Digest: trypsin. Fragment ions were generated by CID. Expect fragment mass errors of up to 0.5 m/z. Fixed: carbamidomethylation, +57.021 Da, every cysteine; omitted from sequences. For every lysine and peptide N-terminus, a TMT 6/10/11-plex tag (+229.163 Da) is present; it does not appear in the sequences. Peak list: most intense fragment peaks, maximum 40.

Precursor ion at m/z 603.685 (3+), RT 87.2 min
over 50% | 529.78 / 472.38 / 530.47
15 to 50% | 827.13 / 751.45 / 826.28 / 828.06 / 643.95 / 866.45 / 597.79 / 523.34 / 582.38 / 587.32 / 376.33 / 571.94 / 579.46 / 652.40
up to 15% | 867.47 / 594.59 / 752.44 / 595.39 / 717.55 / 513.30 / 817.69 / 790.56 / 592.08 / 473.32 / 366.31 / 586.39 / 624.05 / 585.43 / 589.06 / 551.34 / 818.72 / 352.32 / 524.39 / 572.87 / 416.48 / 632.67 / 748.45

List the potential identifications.
1. KGSPDDVEFK (firm)

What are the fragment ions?
366.31 [b3++] | 376.33 [y1 or y4++] | 472.38 [b5++] | 523.34 [y2] | 524.39 [y2 isotope] | 529.78 [b6++] | 579.46 [b7++] | 587.32 [b1] | 597.79 [p-H2O+++] | 643.95 [b8++] | 652.40 [y3] | 717.55 [b9++] | 751.45 [y4] | 752.44 [y4 isotope] | 866.45 [y5] | 867.47 [y5 isotope]

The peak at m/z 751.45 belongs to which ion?
Peak m/z 751.45 -> y4: the last 4 residues (VEFK), charge 1+.

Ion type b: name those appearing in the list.
b1, b3, b5, b6, b7, b8 and b9.

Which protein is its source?
Tyrosine-protein phosphatase non-receptor type substrate 1 (SIRPA, P78324), residues 126 to 135 (other genes whose proteins hold it: 1).

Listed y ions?
y2, y3, y4 and y5.